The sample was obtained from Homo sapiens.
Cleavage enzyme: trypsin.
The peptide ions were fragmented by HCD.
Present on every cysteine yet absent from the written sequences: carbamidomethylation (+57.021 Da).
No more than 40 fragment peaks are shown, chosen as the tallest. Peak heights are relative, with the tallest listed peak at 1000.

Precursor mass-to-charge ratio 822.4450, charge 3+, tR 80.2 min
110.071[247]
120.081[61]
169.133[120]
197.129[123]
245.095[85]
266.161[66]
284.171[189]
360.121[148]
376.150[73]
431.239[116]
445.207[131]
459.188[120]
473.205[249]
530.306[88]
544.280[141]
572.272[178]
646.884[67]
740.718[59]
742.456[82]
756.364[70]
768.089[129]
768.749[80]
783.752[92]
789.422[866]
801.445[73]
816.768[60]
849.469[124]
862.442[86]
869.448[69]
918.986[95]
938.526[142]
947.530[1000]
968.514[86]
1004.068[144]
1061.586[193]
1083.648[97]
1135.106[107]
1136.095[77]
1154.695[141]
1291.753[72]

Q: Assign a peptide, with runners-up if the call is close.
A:
#1 VPM[Oxidation]DIPVFTGTHADLLIVVFHK (prob. 99%)

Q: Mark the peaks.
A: y2 (284.171), y3 (431.239), y4 (530.306), y6 (742.456), y9 (1083.648), y10 (1154.695), y11 (1291.753), y15++ (849.469), y17++ (947.530), y18++ (1004.068), y19++ (1061.586), y20++ (1135.106), y21+++ (789.422), b2 (197.129), b4 (459.188), b5 (572.272), b16++ (862.442), b17++ (918.986), b18++ (968.514), y2-H2O (266.161), y17-H2O++ (938.526), a2 (169.133), a5 (544.280), prec-NH3+++ (816.768), int(PM[Oxidation]) (245.095), int(PM[Oxidation]D) (360.121), int(M[Oxidation]DI) (376.150), int(PM[Oxidation]DI) (473.205), H immonium (110.071), F immonium (120.081)